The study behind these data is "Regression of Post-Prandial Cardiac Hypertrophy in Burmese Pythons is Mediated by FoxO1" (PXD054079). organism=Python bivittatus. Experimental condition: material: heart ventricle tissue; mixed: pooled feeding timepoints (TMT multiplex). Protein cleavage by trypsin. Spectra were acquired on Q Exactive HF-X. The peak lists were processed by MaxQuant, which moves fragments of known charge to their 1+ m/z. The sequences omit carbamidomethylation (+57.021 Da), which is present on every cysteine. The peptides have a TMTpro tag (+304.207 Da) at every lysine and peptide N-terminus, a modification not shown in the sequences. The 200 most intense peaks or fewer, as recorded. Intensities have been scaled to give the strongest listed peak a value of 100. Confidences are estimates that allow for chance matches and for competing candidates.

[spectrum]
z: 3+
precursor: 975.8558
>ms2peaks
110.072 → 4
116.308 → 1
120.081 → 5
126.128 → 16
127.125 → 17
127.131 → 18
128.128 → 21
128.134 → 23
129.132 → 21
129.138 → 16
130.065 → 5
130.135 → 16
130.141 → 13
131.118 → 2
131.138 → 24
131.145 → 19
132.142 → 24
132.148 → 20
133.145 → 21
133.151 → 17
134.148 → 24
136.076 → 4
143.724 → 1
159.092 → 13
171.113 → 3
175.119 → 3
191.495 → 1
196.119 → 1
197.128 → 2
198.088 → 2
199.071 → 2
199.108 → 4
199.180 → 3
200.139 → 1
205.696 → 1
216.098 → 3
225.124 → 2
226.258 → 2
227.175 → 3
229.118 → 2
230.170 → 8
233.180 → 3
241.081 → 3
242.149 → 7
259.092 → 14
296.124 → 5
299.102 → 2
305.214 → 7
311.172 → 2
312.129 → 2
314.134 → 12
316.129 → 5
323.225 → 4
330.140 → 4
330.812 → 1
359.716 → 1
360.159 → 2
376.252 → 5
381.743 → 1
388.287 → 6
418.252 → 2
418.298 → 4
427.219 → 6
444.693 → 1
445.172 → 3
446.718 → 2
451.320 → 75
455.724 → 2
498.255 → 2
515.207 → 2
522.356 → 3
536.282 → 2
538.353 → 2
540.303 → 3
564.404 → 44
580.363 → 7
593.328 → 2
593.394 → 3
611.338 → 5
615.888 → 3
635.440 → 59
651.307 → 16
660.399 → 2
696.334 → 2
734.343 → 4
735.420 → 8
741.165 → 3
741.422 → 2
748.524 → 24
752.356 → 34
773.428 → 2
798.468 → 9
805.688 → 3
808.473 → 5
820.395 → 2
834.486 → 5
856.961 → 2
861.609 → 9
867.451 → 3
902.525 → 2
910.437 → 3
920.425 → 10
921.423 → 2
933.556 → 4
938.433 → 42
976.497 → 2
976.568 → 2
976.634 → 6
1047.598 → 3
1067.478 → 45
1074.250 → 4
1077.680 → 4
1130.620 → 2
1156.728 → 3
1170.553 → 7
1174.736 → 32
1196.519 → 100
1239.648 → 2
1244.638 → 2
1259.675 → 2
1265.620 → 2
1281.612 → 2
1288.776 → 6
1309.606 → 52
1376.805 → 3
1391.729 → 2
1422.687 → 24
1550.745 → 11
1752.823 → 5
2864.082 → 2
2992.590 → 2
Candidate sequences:
- ACDTWEEILQSNPTDLLALK 99%
Formula: C117[13C]14H211N27[15N]4O41S
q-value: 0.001
Organism: Python bivittatus
Neutral mass: 2924.546 Da
Peak identities: 451.320 is y1, 564.404 is y2, 635.440 is y3, 748.524 is y4, 861.609 is y5, 1077.680 is y7, 1174.736 is y8, 1288.776 is y9, 376.252 is b1, 536.282 is b2, 651.307 is b3, 752.356 is b4, 938.433 is b5, 1067.478 is b6, 1196.519 is b7, 1309.606 is b8, 1422.687 is b9, 1550.745 is b10, 1156.728 is y8-H2O, 734.343 is b4-H2O, 920.425 is b5-H2O, 910.437 is a5, 1281.612 is a8, 171.113 is internal PT-CO, 198.088 is internal QS-H2O, 199.108 is internal PT, 199.180 is internal IL-CO, 216.098 is internal QS, 227.175 is internal IL, 229.118 is internal DL, 241.081 is internal EE-H2O, 242.149 is internal LQ, 259.092 is internal EE, 296.124 is internal PTD-H2O, 312.129 is internal QSN-H2O, 314.134 is internal PTD, 316.129 is internal WE, 330.140 is internal QSN, 427.219 is internal PTDL, 445.172 is internal WEE, 540.303 is internal PTDLL, 611.338 is internal PTDLLA, 159.092 is Imm-W, 305.214 is cleaved tag, 126.128 is reporter, 127.125 is reporter, 127.131 is reporter, 128.128 is reporter, 128.134 is reporter, 129.132 is reporter, 129.138 is reporter, 130.135 is reporter, 130.141 is reporter, 131.138 is reporter, 131.145 is reporter, 132.142 is reporter, 132.148 is reporter, 133.145 is reporter, 133.151 is reporter, 134.148 is reporter, 921.423 is b5-H2O iso1